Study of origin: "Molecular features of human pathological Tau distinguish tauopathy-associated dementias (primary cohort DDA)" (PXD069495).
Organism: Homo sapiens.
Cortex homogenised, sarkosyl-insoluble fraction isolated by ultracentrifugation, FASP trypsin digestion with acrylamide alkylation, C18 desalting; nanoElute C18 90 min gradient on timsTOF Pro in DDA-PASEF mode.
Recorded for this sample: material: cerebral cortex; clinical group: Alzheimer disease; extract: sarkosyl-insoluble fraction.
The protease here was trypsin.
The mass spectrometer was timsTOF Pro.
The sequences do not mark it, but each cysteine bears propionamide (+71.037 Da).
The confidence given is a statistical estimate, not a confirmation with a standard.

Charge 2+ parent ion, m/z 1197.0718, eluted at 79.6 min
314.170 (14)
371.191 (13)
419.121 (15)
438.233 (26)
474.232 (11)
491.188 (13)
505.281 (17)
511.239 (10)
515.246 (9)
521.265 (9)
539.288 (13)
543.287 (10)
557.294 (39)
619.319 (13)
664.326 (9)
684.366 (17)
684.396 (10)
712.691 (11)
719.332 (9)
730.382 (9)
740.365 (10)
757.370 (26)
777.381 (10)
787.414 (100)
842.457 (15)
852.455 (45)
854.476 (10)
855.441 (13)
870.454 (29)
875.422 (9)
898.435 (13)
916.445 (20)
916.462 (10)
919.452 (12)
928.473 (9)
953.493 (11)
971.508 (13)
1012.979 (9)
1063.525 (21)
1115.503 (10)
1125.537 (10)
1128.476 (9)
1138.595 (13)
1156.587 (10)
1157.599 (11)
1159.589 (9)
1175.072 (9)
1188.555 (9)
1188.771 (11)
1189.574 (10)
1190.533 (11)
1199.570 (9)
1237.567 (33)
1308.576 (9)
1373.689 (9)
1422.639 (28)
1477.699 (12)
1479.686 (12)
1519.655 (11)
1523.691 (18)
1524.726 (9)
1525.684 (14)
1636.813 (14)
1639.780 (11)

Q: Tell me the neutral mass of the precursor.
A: Neutral mass: 2392.129 Da; formula: (m/z − 1.00728) × 2.

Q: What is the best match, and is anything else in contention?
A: EQLSVAEITNACFEPANQMVK
P(correct): 0.99

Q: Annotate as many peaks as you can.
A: 314.170: AEI internal; 371.191: b(3); 505.281: y(4); 539.288: b(5)-H2O; 557.294: b(5); 619.319: y(5); 757.370: b(7); 787.414: y(7); 842.457: a(8); 852.455: b(8)-H2O; 870.454: b(8); 898.435: y(8)-H2O; 916.462: y(8); 953.493: b(9)-H2O; 971.508: b(9); 1063.525: y(9); 1138.595: b(11)-H2O; 1156.587: b(11); 1157.599: b(11) M+1; 1188.555: p-NH3 2+; 1237.567: y(10); 1422.639: y(12); 1477.699: b(13); 1523.691: y(13); 1636.813: y(14)

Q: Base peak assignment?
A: The peak at m/z 787.414 is y(7): the last 7 residues (PANQMVK), charge 1+.

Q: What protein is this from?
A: Tubulin alpha-1A chain (TUBA1A, Q71U36), residues 284 to 304; it is shared, with other genes numbering 4.

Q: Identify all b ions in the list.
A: b3, b5, b7, b8, b9, b11 and b13.

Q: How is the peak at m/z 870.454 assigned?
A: The ion observed at m/z 870.454 is b(8). It represents the first 8 residues (EQLSVAEI), charge 1+.